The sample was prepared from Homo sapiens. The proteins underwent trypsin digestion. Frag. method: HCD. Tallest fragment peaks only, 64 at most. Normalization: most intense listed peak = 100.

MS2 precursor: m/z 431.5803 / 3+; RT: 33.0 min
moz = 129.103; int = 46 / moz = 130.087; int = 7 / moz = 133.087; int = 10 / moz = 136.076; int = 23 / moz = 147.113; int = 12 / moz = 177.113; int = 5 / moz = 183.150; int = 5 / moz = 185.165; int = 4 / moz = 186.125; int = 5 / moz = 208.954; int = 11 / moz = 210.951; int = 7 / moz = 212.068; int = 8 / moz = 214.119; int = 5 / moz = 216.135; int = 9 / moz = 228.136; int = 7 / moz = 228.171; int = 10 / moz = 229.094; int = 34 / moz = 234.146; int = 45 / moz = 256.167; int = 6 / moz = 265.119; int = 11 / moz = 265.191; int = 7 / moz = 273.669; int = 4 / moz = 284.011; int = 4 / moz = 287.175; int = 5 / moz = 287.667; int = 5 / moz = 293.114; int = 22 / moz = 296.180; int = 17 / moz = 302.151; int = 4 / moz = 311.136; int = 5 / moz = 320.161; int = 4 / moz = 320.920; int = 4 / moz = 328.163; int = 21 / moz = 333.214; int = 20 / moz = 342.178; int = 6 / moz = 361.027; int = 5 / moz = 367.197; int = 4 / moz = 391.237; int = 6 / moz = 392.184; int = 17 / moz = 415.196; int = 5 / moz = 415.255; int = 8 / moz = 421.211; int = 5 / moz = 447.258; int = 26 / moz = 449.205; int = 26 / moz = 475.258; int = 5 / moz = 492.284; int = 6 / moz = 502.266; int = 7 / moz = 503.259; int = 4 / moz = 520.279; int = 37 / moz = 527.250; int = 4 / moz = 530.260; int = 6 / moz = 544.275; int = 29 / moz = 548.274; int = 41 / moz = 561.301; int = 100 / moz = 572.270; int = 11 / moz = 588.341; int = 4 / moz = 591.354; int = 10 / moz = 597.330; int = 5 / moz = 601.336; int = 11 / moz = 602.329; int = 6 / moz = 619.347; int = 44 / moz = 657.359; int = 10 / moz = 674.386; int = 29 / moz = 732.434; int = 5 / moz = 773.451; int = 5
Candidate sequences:
- VKYQ(+0.98)VINNVSK 99%
Monoisotopic mass: 1291.7136 Da
Explained intensity: 73%
Bond coverage: 10 of 10
Protein match: Anoctamin-6 (ANO6, Q4KMQ2)
Species: Homo sapiens
Precursor neutral mass: 1291.719 Da
Order taken from the database: none
Fragment assignments: y1-H2O at 129.103, y1-NH3 at 130.087, immonium Y at 136.076, y1 at 147.113, NV-CO internal at 186.125, NV internal at 214.119, y2-H2O at 216.135, IN internal at 228.136, b2 at 228.171, NN internal at 229.094, y2 at 234.146, YQ(+0.98)-CO internal at 265.119, YQ(+0.98) internal at 293.114, NNV internal at 328.163, y3 at 333.214, INN internal at 342.178, b3 at 391.237, YQ(+0.98)V internal at 392.184, NNVS internal at 415.196, KYQ(+0.98) internal at 421.211, y4 at 447.258, a4 at 492.284, b4-H2O at 502.266, b4 at 520.279, y5-NH3 at 544.275, y5 at 561.301, a5 at 591.354, y10^2 at 597.330, b5-H2O at 601.336, b5 at 619.347, y6-NH3 at 657.359, y6 at 674.386, b6 at 732.434, y7 at 773.451